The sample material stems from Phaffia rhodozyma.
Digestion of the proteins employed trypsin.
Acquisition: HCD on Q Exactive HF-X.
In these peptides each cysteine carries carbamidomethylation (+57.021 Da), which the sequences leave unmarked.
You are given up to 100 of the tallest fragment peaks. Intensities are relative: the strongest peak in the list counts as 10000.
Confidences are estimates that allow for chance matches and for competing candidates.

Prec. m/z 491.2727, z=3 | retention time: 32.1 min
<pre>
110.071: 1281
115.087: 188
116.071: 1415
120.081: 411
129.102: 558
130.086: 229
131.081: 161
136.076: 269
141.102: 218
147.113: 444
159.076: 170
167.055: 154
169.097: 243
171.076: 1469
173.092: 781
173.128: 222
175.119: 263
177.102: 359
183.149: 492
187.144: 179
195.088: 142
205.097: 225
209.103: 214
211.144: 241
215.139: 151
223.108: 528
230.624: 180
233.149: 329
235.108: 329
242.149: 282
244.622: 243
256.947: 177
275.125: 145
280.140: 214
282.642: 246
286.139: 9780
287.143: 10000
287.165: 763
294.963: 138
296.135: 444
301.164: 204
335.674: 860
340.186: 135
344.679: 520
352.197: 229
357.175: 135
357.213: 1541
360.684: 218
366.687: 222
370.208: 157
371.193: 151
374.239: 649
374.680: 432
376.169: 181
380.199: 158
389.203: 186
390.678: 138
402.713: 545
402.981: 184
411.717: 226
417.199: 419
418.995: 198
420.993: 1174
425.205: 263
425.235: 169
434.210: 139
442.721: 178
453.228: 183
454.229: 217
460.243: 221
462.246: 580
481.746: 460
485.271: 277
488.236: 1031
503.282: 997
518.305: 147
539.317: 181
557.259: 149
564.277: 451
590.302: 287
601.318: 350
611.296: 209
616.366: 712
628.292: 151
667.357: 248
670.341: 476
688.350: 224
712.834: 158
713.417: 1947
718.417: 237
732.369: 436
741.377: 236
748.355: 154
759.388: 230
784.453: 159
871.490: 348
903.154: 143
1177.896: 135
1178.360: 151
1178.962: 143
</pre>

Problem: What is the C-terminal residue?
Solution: K, lysine.

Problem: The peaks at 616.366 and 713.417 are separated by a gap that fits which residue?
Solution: The distance between the peaks is 97.051, which fits the residue mass of proline (P), 97.053.

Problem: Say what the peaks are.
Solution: Imm-H 110.071, a2 115.087, y1-H2O 129.102, y1-NH3 130.086, y1 147.113, b4++ 209.103, b5++ 244.622, b3 280.140, b6++ 301.164, b7-H2O++ 335.674, PIE internal 340.186, b7++ 344.679, IEGG internal 357.175, y7++ 357.213, b8-H2O++ 371.193, y4 374.239, b8++ 380.199, a4 389.203, b4 417.199, PIEGG internal 454.229, a5 460.243, b10++ 485.271, b5 488.236, y5 503.282, b6 601.318, y6 616.366, b7-H2O 670.341, b7 688.350, y7 713.417, b8-H2O 741.377, b8 759.388, y8 784.453, y9 871.490

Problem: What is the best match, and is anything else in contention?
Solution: AAHHAISAPIEGGIK
Match probability: 0.99